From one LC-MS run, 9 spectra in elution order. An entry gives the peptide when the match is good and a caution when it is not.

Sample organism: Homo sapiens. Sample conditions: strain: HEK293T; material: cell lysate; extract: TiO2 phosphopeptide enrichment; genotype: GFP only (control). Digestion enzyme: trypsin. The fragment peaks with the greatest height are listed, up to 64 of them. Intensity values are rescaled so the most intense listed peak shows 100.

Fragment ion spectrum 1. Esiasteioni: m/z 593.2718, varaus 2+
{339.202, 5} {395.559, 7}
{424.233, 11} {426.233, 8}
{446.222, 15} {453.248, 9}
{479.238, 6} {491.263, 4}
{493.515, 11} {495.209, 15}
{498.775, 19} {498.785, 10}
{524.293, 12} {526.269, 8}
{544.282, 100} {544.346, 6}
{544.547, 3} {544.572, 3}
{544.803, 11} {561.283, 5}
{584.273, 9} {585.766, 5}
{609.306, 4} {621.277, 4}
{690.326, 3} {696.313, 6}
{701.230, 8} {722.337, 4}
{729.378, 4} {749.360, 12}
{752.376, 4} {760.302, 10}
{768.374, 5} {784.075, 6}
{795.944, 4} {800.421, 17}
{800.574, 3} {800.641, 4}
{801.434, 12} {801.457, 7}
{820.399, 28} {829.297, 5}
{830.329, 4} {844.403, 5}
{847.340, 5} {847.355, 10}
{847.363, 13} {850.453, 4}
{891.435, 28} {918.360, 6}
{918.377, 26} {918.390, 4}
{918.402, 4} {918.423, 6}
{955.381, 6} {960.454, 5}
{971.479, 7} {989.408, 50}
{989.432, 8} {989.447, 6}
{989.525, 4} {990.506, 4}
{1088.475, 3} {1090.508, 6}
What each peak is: b4 (339.202), b5 (426.233), y9-H3PO4++ (446.222), y9++ (495.209), precursor-H3PO4++ (544.282), y5-H3PO4 (561.283), y7-H3PO4 (749.360), y6 (760.302), y8-H3PO4 (820.399), y7 (847.340), y9-H3PO4 (891.435), y8 (918.377), y9 (989.408), y10-H3PO4 (990.506), y10 (1088.475)
Best hit: PVAASTC(cam)S(ph)GKK (fairly confident, 90%); PVAAST(ph)C(cam)SGKK (doubtful, 10%)
The peaks do not settle the modification site.
Bonds covered: 5 of 10; From protein: Protein regulator of cytokinesis 1 (PRC1, O43663); Location: 525-535; Protein's organism: Homo sapiens

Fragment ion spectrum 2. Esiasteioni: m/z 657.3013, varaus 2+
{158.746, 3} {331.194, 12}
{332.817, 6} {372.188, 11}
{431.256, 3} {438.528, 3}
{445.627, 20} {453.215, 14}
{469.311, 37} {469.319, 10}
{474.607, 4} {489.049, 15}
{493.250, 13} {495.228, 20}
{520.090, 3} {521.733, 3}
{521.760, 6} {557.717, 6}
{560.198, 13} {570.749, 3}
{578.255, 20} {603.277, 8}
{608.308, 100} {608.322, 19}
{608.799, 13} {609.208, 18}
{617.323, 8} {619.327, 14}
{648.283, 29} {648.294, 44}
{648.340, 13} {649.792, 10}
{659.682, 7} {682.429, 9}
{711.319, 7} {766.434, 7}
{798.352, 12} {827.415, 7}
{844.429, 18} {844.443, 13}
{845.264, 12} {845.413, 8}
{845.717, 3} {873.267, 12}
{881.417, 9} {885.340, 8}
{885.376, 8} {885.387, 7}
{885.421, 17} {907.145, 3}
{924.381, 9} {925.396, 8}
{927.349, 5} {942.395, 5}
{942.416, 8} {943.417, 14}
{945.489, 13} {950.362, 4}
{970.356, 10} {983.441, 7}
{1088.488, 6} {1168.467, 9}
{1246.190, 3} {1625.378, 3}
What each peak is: y3 (331.194), b4 (372.188), y11++ (578.255), b7 (603.277), precursor-H3PO4++ (608.308), precursor-H2O++ (648.294), y6 (711.319), y7 (798.352), y9-H3PO4 (844.429), y8 (885.387), b10-H3PO4 (885.421), y9-H2O (924.381), y9-NH3 (925.396), y9 (942.395)
Best hit: GTNVGSSGRS(ph)PSK (fairly confident, 85%); GTNVGSSGRSPS(ph)K (doubtful, 15%)
The peaks do not settle the modification site.
Bonds covered: 6 of 12; From protein: Protein transport protein Sec61 subunit beta (SEC61B, P60468); Location: 8-20; Protein's organism: Homo sapiens; Cleavage: one end was not made by the enzyme

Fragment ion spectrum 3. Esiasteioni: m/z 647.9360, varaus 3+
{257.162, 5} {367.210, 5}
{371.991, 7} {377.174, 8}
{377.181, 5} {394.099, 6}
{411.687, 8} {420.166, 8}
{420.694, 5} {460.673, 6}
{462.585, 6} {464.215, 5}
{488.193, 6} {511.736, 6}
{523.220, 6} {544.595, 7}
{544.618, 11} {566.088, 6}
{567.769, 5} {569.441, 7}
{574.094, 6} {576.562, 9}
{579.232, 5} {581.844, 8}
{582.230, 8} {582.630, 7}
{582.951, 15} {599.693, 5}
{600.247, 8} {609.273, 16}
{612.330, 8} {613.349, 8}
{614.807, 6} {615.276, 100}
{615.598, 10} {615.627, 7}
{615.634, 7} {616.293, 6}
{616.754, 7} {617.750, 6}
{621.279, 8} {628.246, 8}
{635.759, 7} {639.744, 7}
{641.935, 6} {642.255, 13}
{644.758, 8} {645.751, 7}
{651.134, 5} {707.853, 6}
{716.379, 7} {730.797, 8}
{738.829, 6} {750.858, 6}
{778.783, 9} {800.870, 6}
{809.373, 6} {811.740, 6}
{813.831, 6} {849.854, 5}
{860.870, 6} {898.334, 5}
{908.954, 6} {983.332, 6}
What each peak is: b6++ (377.174), S(ph)PE internal (394.099), b7-H3PO4++ (411.687), b7++ (460.673), y10++ (511.736), b5-H2O (579.232), b10++ (582.230), y6 (612.330), precursor-H3PO4+++ (615.276), b11-H3PO4++ (616.754), precursor-H2O+++ (641.935), precursor-NH3+++ (642.255), b13++ (778.783), b15-H3PO4++ (813.831), b16++ (898.334)
Best hit: RVS(ph)SSRS(ph)VSGS(ph)PEPAAK (doubtful, 10%); RVSS(ph)SRS(ph)VSGS(ph)PEPAAK (doubtful, 10%); RVSSS(ph)RS(ph)VSGS(ph)PEPAAK (doubtful, 10%)
The peaks do not settle the modification site.

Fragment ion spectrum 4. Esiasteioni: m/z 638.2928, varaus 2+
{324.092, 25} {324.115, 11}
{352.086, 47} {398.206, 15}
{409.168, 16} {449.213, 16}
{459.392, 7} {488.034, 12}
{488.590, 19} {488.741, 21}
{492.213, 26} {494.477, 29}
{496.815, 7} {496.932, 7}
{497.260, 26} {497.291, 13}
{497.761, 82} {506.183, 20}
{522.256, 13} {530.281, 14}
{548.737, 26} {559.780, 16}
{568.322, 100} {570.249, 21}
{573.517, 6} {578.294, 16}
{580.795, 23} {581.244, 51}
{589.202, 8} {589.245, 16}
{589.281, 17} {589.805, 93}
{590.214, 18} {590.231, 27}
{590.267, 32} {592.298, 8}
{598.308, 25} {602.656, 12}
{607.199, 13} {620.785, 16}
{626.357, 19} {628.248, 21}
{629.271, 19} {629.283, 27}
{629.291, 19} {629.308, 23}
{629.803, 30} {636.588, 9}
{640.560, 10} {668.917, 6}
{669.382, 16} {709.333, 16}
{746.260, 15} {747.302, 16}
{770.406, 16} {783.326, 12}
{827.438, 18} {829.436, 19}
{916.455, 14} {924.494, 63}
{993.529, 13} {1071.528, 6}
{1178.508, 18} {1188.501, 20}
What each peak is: a3 (324.092), b3 (352.086), y10-H3PO4++ (497.260), y5 (568.322), y11-NH3++ (581.244), b6-H2O (589.202), precursor-H2O++ (629.283), y7 (770.406), y8 (827.438), y9 (924.494), y10-H3PO4 (993.529), y11 (1178.508)
Best hit: PSS(ph)PGTTPPQAR (tentative, 55%)

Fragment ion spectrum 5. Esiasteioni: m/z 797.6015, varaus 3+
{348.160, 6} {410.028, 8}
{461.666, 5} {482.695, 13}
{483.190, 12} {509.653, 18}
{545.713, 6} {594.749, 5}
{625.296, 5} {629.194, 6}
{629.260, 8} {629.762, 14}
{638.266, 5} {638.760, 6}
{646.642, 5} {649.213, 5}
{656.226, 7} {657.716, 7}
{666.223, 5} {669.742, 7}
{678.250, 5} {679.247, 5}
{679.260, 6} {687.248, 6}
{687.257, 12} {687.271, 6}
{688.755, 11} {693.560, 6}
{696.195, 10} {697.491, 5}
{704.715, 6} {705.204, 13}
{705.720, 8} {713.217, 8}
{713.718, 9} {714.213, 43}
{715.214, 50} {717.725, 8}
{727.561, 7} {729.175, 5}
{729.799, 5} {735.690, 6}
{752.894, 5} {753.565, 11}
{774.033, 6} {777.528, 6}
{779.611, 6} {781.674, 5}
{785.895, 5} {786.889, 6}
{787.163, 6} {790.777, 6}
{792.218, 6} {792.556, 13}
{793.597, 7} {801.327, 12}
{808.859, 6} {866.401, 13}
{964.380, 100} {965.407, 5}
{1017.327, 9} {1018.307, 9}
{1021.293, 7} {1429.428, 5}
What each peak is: none made
Best hit: no reliable match

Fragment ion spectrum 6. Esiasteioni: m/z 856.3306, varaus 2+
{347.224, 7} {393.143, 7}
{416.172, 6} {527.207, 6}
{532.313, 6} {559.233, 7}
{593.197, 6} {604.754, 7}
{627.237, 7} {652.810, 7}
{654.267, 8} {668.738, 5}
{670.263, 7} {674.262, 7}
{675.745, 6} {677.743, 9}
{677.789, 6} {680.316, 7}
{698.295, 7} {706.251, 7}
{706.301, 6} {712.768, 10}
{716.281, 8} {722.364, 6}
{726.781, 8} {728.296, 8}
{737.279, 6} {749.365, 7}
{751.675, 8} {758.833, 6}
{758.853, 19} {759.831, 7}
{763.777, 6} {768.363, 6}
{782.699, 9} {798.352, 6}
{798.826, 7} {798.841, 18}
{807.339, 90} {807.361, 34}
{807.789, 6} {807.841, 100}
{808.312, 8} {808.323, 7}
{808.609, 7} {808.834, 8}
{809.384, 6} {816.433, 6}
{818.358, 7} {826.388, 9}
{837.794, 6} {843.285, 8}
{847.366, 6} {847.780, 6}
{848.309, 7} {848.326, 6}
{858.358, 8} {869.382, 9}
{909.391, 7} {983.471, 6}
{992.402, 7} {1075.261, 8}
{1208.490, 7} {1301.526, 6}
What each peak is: y3 (347.224), b6-H3PO4 (674.262), b13-H3PO4++ (677.743), precursor-H3PO4++ (807.339), precursor-H3PO4++ M+1 (807.841), b7 (843.285), y8 (869.382), y12 (1301.526)
Best hit: RSS(ph)PPS(ph)AGNS(ph)PSSLK (doubtful, 20%); RS(ph)S(ph)PPSAGNS(ph)PSSLK (doubtful, 10%); RS(ph)SPPS(ph)AGNS(ph)PSSLK (doubtful, 5%); RSS(ph)PPS(ph)AGNSPS(ph)SLK (doubtful, 5%)
The peaks do not settle the modification site.

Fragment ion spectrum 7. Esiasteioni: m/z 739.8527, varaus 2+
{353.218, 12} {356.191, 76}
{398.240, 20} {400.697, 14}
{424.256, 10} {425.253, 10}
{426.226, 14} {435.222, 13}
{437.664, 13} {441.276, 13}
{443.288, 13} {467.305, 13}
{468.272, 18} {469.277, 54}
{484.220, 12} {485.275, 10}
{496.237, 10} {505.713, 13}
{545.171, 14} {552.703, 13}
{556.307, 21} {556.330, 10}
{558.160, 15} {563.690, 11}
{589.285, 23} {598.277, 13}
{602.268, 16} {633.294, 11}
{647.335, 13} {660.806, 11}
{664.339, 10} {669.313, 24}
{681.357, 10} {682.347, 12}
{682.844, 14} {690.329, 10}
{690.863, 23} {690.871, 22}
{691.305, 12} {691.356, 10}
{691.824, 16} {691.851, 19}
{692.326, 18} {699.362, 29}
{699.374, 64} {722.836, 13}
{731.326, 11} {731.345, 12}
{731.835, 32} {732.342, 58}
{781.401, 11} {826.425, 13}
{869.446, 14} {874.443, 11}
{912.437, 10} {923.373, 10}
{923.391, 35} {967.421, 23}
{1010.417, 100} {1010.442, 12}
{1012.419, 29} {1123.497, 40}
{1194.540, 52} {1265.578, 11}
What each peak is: b5 (356.191), b6 (469.277), y9++ (505.713), b7 (556.307), y12++ (633.294), y6-H2O (681.357), b9-H3PO4 (682.347), precursor-H3PO4++ (690.863), y6 (699.362), precursor-NH3++ (731.326), y9-H3PO4 (912.437), y8 (923.391), y9 (1010.417), y10 (1123.497), y11 (1194.540), y12 (1265.578)
Best hit: AAAAALSGS(ph)PPQTEK (leaning, 80%)

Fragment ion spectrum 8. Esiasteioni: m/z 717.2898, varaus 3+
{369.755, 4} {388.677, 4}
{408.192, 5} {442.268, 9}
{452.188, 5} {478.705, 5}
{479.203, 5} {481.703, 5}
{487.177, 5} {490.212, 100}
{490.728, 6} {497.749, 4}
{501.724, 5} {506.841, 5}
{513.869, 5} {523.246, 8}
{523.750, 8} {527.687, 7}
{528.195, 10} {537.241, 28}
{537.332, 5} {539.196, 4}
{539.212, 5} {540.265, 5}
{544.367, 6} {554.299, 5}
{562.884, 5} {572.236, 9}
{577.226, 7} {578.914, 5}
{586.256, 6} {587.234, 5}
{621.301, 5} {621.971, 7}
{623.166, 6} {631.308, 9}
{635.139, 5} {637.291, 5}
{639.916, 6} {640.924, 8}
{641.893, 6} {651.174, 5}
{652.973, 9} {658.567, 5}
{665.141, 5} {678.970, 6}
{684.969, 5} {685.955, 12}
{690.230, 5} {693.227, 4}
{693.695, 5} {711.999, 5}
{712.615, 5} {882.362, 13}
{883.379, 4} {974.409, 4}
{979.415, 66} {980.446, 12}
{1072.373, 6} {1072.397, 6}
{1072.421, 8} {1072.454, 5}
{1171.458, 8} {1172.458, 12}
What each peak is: y4 (442.268), b8-H3PO4++ (452.188), y9-NH3++ (481.703), y9++ (490.212), b10-H3PO4++ (537.241), b4 (539.196), b10-H2O++ (577.226), y8 (882.362), b9-H3PO4 (974.409), y9 (979.415), b9 (1072.397), b10 (1171.458), b10 M+1 (1172.458)
Best hit: RS(ph)SQPS(ph)PTAVPASDS(ph)PPTK (doubtful, 25%); RSS(ph)QPS(ph)PTAVPASDS(ph)PPTK (doubtful, 25%); RSSQPS(ph)PT(ph)AVPASDS(ph)PPTK (doubtful, 5%); RS(ph)SQPS(ph)PTAVPAS(ph)DSPPTK (doubtful, 5%)
The peaks do not settle the modification site.

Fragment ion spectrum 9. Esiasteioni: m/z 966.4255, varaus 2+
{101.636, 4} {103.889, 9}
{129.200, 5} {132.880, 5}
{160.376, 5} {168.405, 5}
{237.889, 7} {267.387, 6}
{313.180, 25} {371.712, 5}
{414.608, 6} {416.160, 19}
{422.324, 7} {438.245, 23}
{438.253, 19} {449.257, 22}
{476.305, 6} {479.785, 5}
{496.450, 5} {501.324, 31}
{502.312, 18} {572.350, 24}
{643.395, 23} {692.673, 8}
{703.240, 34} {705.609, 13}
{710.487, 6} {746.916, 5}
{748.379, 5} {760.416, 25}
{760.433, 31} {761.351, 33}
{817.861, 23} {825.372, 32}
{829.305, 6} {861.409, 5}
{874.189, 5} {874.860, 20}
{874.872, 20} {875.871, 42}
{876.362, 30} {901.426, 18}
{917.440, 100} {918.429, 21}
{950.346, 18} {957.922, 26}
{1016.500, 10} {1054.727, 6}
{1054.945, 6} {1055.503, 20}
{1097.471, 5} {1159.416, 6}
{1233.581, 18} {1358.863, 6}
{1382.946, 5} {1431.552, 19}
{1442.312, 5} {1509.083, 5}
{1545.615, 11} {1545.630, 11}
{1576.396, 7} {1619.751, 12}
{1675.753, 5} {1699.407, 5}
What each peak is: y5 (501.324), y6 (572.350), y7 (643.395), y15-H3PO4++ (761.351), y16-H3PO4++ (825.372), b7 (829.305), precursor-H3PO4++ (917.440), precursor-NH3++ (957.922), y10 (1016.500), b13 (1431.552)
Best hit: ALQYGS(ph)ESEEDAALAAAR (doubtful, 20%); ALQYGSES(ph)EEDAALAAAR (doubtful, 15%); ALQY(ph)GSESEEDAALAAAR (doubtful, 10%)
The peaks do not settle the modification site.